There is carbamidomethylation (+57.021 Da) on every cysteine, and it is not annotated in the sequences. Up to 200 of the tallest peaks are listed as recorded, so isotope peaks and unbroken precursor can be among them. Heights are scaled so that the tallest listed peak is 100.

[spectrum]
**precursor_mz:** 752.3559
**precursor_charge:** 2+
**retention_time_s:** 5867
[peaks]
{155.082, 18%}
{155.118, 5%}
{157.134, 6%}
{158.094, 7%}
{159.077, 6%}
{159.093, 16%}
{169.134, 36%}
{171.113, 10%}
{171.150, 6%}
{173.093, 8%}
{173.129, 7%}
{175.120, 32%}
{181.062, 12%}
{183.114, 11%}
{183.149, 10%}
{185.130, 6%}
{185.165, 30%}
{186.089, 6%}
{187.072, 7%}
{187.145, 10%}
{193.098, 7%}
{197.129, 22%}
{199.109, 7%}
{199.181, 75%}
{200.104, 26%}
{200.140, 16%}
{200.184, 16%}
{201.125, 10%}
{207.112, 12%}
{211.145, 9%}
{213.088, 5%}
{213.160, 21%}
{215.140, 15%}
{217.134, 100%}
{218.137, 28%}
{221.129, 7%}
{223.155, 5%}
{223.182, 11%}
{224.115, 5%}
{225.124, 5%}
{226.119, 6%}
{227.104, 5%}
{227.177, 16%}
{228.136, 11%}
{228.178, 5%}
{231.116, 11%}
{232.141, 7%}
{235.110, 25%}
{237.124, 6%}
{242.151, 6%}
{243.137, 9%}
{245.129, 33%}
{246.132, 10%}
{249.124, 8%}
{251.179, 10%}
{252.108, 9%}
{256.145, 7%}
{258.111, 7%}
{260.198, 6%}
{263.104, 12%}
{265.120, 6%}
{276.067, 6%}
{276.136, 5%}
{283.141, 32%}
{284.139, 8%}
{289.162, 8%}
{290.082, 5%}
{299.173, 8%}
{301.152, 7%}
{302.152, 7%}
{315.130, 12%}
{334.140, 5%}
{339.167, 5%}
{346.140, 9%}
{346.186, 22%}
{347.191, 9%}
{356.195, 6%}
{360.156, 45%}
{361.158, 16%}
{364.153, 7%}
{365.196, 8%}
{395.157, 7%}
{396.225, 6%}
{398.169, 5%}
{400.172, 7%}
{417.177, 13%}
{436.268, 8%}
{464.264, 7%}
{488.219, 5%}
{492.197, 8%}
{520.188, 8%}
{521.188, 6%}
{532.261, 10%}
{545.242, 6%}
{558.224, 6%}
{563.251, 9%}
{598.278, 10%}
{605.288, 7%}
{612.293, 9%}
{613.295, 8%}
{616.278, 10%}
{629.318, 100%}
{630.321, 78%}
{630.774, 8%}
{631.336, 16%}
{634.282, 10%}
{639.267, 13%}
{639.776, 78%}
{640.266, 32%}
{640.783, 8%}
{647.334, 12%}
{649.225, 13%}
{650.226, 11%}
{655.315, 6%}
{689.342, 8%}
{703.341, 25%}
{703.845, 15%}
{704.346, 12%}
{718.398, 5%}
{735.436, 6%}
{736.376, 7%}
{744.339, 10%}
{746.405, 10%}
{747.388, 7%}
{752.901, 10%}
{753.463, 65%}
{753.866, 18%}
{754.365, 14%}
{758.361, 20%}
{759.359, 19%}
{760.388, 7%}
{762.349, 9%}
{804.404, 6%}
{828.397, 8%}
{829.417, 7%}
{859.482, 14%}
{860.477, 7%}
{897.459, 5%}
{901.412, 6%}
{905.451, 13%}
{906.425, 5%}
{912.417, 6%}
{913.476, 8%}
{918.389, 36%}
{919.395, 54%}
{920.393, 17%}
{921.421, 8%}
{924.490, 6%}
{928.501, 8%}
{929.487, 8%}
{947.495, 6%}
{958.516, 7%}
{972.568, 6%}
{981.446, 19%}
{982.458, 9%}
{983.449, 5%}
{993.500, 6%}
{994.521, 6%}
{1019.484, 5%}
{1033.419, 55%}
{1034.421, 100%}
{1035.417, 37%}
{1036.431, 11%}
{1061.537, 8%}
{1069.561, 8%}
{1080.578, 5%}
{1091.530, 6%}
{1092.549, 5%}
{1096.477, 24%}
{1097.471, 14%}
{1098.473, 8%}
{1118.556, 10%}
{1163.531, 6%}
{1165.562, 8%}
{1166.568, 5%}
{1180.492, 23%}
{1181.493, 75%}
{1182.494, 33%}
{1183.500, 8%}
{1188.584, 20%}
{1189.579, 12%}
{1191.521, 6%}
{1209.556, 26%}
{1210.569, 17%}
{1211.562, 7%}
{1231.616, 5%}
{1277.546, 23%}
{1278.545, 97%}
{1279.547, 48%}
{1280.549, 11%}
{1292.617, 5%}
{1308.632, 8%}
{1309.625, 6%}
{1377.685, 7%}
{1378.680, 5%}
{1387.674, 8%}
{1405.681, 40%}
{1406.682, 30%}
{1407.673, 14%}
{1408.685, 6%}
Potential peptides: {"LIPFDCEPWGGGR": "99%"}
Modified residues: only the fixed ones | Precursor mass error: -0.3 ppm | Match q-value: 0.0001 | Protein: Phosphohistidine phosphatase (692960, Q2F5N5) | Protein positions: 95-107 | Observed mass: 1502.697 Da | Order not fixed by the main ion series: none
Fragment matches: y1-NH3 158.09; immonium W 159.09; y1 175.12; a2 199.18; a2 iso1 200.18; b2 227.18; b2 iso1 228.18; y2 232.14; y3 289.16; y4 346.19; y4 iso1 347.19; internal-PFD 360.16; internal-PFD iso1 361.16; internal-PFDC 520.19; y5 532.26; y6-NH3 612.29; y6 629.32; y6 iso1 630.32; y11^2+ 639.27; y7 758.36; y7 iso1 759.36; y8 918.39; y9 1033.42; y10 1180.49; y11 1277.55

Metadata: Biological source: Bombyx mori. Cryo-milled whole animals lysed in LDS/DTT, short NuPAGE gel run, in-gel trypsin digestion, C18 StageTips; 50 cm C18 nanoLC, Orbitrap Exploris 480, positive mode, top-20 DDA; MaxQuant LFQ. Recorded for this sample: material: whole animal; time: pupa, day 3 post-pupation; stage: pupa. Digestion protease: trypsin. Mass spectrometer: Orbitrap Exploris 480. Fragmentation method: HCD.